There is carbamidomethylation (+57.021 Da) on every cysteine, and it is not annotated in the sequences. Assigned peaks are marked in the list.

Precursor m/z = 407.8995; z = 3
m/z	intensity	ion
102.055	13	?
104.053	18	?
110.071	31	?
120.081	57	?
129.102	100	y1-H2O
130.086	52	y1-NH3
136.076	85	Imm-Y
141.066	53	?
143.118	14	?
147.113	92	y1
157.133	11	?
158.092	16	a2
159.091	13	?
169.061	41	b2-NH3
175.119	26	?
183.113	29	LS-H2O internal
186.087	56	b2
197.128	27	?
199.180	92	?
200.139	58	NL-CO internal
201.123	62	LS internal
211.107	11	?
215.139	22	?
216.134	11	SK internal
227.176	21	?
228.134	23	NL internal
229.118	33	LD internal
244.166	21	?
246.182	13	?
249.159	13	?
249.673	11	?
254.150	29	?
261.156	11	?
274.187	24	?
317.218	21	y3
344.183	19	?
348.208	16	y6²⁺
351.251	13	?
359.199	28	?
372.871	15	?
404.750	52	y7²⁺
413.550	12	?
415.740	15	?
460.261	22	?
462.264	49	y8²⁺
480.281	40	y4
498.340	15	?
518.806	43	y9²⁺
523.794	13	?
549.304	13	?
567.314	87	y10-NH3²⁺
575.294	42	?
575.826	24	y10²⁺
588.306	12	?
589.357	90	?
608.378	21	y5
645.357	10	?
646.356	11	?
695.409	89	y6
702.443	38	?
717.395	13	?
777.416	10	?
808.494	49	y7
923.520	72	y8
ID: ANLDLSKYGIK (confidence 99%)
Modifications: none
Formula: C55H92N14O17
Precursor error: +0.1 ppm
Share of listed intensity explained: 57%
Bond coverage: 9 of 10
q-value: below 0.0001
Protein match: Phosphoenolpyruvate carboxykinase (ATP) (pckA, A0A6N2V4I3)
Protein's organism: Bacteroides intestinalis
Order not shown by the fragments: G9-I10

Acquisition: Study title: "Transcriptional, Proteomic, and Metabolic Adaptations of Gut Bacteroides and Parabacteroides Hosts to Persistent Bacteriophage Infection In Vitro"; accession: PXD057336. Digestion was done with trypsin. Instrument = Orbitrap Exploris 480; fragmentation = HCD.